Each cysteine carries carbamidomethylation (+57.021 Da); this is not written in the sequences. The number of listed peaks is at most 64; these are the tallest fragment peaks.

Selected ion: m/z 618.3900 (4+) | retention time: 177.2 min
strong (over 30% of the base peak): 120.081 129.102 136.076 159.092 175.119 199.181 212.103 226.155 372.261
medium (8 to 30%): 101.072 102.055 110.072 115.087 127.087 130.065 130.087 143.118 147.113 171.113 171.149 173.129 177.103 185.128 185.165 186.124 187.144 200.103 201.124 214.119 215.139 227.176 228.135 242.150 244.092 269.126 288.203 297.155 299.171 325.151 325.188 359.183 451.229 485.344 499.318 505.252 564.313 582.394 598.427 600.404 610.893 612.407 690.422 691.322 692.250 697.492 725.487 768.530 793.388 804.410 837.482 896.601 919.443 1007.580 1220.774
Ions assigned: {"147.113": "y1 +K", "372.261": "y3 +PK", "485.344": "y4 +L", "598.427": "y5 +L", "697.492": "y6 +V", "768.530": "y7 +A", "896.601": "y8 +Q", "1220.774": "y11 +PNI", "610.893": "y11^2", "227.176": "b2 +LL", "612.407": "b6", "725.487": "b7 +I", "129.102": "y1-H2O", "130.087": "y1-NH3", "199.181": "a2", "214.119": "internal-GGV", "299.171": "internal-QAV", "325.188": "internal-LPN", "101.072": "imm. Q"}
First choice: LLGKVTIAQGGVLPNIQAVLLPKK
Estimated probability: 0.90
Modifications: none | Monoisotopic mass: 2469.5411 Da | Error: -4.1 ppm | Neutral mass: 2469.531 Da | Residues whose order the peaks leave open: G3-T6, A8-L13, P14-I16, P22-K23

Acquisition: Organism of origin: Homo sapiens. Recorded for this sample: material: peripheral blood mononuclear cells; treatment: untreated control; extract: nuclear proteins; method: Q Exactive LC-MS/MS. Peptides were generated by digestion with trypsin. Dissociation method: HCD.